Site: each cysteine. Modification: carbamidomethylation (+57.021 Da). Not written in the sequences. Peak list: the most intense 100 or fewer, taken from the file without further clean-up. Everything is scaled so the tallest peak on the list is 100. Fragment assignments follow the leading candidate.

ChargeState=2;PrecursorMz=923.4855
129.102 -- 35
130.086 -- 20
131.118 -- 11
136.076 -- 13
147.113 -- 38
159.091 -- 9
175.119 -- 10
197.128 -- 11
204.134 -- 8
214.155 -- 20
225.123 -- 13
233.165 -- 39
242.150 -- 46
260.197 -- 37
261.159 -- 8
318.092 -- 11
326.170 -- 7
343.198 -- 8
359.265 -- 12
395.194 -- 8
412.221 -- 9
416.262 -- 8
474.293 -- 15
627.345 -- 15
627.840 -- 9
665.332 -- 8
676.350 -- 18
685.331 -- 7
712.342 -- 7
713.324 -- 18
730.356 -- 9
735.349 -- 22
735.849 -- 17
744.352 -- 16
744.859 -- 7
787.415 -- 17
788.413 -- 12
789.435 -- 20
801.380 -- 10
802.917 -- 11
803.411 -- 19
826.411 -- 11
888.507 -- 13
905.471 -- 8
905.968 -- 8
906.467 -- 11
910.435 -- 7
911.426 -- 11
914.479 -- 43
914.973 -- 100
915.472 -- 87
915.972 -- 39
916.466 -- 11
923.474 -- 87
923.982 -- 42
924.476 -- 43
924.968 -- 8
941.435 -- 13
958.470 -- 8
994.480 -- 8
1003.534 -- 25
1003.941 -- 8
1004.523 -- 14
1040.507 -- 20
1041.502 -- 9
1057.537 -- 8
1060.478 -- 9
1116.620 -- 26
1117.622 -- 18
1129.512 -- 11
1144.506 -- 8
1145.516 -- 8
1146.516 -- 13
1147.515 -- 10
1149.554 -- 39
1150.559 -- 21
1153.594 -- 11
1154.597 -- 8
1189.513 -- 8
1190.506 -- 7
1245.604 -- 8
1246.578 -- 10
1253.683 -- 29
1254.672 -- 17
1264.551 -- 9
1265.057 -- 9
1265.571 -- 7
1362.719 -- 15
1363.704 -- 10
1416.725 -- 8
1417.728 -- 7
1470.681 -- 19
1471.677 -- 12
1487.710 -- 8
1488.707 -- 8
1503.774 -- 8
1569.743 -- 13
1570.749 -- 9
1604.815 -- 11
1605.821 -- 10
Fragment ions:
129.102 y1-H2O
130.086 y1-NH3
136.076 imm(Y)
147.113 y1
214.155 a2
225.123 b2-NH3
242.150 b2
260.197 y2
318.092 int SDD
326.170 b3-NH3
343.198 b3
359.265 y3
412.221 b4-H2O
474.293 y4
627.345 y11(2+)
676.350 y6
712.342 b6-H2O
713.324 b6-NH3
730.356 b6
735.349 b13-H2O(2+)
735.849 b13-H2O(2+) isotope
744.352 b13(2+)
744.859 b13(2+) isotope
789.435 y7
802.917 y14(2+)
826.411 b7-NH3
888.507 y8
914.479 prec-H2O(2+)
914.973 prec-NH3(2+)
915.472 prec-NH3(2+) isotope
915.972 prec-NH3(2+) 2nd isotope
916.466 prec-NH3(2+) 3rd isotope
941.435 b8-NH3
958.470 b8
1003.534 y9
1040.507 b9-NH3
1041.502 b9-NH3 isotope
1057.537 b9
1116.620 y10
1117.622 y10 isotope
1153.594 b10-NH3
1154.597 b10-NH3 isotope
1253.683 y11
1416.725 y12
1417.728 y12 isotope
1470.681 b13-NH3
1471.677 b13-NH3 isotope
1487.710 b13
1488.707 b13 isotope
1503.774 y13
1569.743 b14-NH3
1570.749 b14-NH3 isotope
1604.815 y14
1605.821 y14 isotope
Putative peptide: QLTSYHLDVLSDDVIK
Chance of being right: 0.99
Molecular formula: C82H132N20O28; Error: +2.4 ppm; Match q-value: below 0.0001; Measured neutral mass: 1844.956 Da

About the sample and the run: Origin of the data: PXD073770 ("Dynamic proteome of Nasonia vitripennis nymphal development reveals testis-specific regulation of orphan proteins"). Sampled organism(s): Nasonia vitripennis. Digest: trypsin. What were the spectra measured on? Q Exactive HF.